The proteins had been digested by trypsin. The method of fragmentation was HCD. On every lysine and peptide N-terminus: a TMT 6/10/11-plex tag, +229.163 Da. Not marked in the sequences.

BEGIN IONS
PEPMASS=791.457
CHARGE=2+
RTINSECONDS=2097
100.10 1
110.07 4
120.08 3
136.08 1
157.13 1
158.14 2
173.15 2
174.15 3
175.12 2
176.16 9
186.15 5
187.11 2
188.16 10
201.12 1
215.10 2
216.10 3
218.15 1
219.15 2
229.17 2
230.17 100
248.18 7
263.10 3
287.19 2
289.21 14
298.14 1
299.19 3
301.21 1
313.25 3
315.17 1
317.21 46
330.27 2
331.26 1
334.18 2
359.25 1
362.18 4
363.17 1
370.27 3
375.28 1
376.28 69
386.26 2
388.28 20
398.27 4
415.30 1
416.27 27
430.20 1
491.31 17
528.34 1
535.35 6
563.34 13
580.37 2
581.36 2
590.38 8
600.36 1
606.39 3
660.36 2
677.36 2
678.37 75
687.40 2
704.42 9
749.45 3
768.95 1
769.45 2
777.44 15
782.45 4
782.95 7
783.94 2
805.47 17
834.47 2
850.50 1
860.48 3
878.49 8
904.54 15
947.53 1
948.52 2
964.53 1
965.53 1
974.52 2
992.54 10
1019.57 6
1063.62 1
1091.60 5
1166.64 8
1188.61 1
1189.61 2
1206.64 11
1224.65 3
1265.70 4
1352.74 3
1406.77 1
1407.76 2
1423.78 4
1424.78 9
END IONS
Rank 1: SVFDVTNVDK
Certainty: firm
Mods: only the fixed ones; Calculated monoisotopic mass: 1580.8816 Da; Bonds covered: 9 of 9
Peak labels:
230.17: whole tag
678.37: b4
376.28: y1
317.21: b1
416.27: b2
388.28: a2
491.31: y2
805.47: y5
904.54: y6
777.44: b5
289.21: a1
563.34: b3
1206.64: b9
992.54: b7
704.42: y4
1166.64: y8
590.38: y3
878.49: b6
782.95: precursor-NH3²⁺
535.35: a3
1019.57: y7
1091.60: b8
398.27: b2-H2O
782.45: precursor-H2O²⁺
1265.70: y9
362.18: VFD internal
749.45: a5
120.08: immonium F
860.48: b6-H2O
263.10: FD internal
216.10: TN internal
974.52: b7-H2O
687.40: y4-NH3
215.10: DV internal
187.11: DV-CO internal
660.36: b4-H2O
1189.61: b9-NH3
315.17: VTN internal
1188.61: b9-H2O
201.12: VT internal
850.50: a6
430.20: DVTN internal
1063.62: a8